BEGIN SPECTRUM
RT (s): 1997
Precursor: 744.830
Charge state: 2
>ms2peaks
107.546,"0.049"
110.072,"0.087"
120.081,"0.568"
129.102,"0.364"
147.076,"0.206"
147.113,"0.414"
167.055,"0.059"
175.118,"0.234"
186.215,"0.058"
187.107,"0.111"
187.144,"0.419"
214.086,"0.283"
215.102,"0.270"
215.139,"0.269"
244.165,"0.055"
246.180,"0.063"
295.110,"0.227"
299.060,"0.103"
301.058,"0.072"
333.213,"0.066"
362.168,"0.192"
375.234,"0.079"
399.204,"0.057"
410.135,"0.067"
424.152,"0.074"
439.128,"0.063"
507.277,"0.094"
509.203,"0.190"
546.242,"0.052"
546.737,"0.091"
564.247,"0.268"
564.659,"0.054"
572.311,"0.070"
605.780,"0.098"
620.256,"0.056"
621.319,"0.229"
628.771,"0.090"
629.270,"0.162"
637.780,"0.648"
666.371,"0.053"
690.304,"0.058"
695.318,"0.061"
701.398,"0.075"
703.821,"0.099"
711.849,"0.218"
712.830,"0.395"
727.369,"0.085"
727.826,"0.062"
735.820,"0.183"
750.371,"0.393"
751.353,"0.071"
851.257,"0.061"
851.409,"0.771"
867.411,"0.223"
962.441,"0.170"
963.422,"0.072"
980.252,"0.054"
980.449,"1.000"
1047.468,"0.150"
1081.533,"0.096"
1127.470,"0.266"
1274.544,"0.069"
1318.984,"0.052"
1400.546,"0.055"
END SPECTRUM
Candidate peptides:
* VDFM(ox)ETENSSSVK (prob. 99%)
Calculated mass: 1487.6450 Da; Explained intensity: 66%; Bonds covered: 10 of 12; Protein's organism: Homo sapiens; Measured neutral mass: 1487.645 Da; Residues whose order the peaks leave open: V1-D2
Peak annotations: 120.08 = immonium F | 129.10 = y1-18 | 147.11 = y1 | 187.11 = a2 | 215.10 = b2 | 246.18 = y2 | 295.11 = FM(ox) internal | 333.21 = y3 | 362.17 = b3 | 410.14 = DFM(ox) internal | 424.15 = FM(ox)E internal | 507.28 = y5 | 509.20 = b4 | 564.25 = y10^2 | 605.78 = y11-64^2 | 621.32 = y6 | 628.77 = y11-18^2 | 629.27 = y11-17^2 | 637.78 = y11^2 | 712.83 = prec-64^2 | 735.82 = prec-18^2 | 750.37 = y7 | 851.41 = y8 | 962.44 = y9-18 | 963.42 = y9-17 | 980.45 = y9 | 1127.47 = y10 | 1274.54 = y11

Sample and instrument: The sample was sourced from Homo sapiens. Sample details: strain: U2OS; treatment: hydroxyurea; time: 24 h; extract: His10-SUMO-2 conjugate purification (denaturing). Protease: trypsin. Which fragmentation method? HCD.